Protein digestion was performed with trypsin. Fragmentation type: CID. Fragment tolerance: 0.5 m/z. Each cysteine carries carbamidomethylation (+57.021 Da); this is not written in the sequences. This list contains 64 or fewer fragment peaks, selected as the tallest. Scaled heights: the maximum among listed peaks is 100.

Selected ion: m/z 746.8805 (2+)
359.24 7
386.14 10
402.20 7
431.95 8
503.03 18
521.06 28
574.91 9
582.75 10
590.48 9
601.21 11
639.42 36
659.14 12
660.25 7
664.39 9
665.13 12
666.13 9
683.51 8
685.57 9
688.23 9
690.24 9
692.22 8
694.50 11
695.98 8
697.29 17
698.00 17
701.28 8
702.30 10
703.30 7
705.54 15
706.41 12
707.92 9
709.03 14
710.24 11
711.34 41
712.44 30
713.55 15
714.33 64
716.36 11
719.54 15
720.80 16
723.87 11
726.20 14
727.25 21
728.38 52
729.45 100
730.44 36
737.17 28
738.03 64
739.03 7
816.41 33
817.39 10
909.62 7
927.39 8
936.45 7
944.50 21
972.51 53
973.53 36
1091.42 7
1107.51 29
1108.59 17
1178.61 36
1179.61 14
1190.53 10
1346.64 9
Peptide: NTVAYQGGYHVGVK (0.99)
Modifications: none
Matched intensity: 28%
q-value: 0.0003
Measured neutral mass: 1491.746 Da
Fragment ions:
359.24 7 none
386.14 10 b4
402.20 7 y4
431.95 8 none
503.03 18 none
521.06 28 none
574.91 9 none
582.75 10 none
590.48 9 none
601.21 11 none
639.42 36 y12++
659.14 12 none
660.25 7 none
664.39 9 none
665.13 12 none
666.13 9 none
683.51 8 none
685.57 9 none
688.23 9 none
690.24 9 none
692.22 8 none
694.50 11 none
695.98 8 none
697.29 17 none
698.00 17 none
701.28 8 none
702.30 10 y6
703.30 7 none
705.54 15 none
706.41 12 none
707.92 9 none
709.03 14 none
710.24 11 none
711.34 41 none
712.44 30 none
713.55 15 none
714.33 64 none
716.36 11 b7-H2O
719.54 15 none
720.80 16 none
723.87 11 none
726.20 14 none
727.25 21 none
728.38 52 none
729.45 100 none
730.44 36 none
737.17 28 none
738.03 64 precursor-H2O++
739.03 7 none
816.41 33 y8
817.39 10 y8 iso1
909.62 7 none
927.39 8 y9-NH3
936.45 7 b9-H2O
944.50 21 y9
972.51 53 none
973.53 36 none
1091.42 7 b10
1107.51 29 y10
1108.59 17 y10 iso1
1178.61 36 y11
1179.61 14 y11 iso1
1190.53 10 b11
1346.64 9 b13